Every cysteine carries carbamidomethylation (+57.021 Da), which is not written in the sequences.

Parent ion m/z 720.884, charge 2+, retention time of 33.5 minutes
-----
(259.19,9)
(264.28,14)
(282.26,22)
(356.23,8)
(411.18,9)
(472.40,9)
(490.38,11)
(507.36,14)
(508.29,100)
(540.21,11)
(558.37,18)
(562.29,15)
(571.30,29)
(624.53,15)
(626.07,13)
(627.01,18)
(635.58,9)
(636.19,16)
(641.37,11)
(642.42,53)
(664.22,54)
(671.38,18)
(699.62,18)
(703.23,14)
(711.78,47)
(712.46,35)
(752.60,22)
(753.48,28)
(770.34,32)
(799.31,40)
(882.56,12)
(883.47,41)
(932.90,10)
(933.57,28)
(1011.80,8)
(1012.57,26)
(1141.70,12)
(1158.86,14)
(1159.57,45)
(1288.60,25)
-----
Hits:
1) IGEEEIQK(+6)PEEK(+6) | 99%
PTMs: a heavy SILAC label on K8 and a heavy SILAC label on K12
Formula: C49[13C]12H101N15O24
Calculated monoisotopic mass: 1439.7546 Da
Matched intensity: 74%
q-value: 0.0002
Measured neutral mass: 1439.753 Da
Residues whose order the peaks leave open: G2-E3, P9-E10
What each peak is:
m/z 264.28: y2-H2O+
m/z 282.26: y2+
m/z 411.18: y3+ or b4-H2O+
m/z 490.38: y4-H2O+
m/z 508.29: y4+
m/z 540.21: b5-H2O+
m/z 558.37: b5+
m/z 571.30: y9++ or b10-H2O++
m/z 624.53: y5-H2O+
m/z 627.01: y10-H2O++
m/z 642.42: y5+
m/z 664.22: y11++
m/z 671.38: b6+
m/z 711.78: parent-H2O++
m/z 753.48: y6-NH3+
m/z 770.34: y6+
m/z 799.31: b7+
m/z 883.47: y7+
m/z 933.57: b8+
m/z 1012.57: y8+ or b9-H2O+
m/z 1141.70: y9+
m/z 1159.57: b10+
m/z 1288.60: b11+

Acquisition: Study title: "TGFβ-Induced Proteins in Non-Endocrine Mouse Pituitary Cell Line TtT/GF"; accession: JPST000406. Source organism: Mus musculus. Experimental condition: strain: TtT/GF; material: cultured cells; silac mix: vehicle (light) and SB431542 TGFβ receptor I inhibitor (heavy); fraction: fraction 2. Digestion was done with trypsin. These spectra were measured on LTQ Orbitrap. The fragment scans are low resolution (about ±0.5 m/z).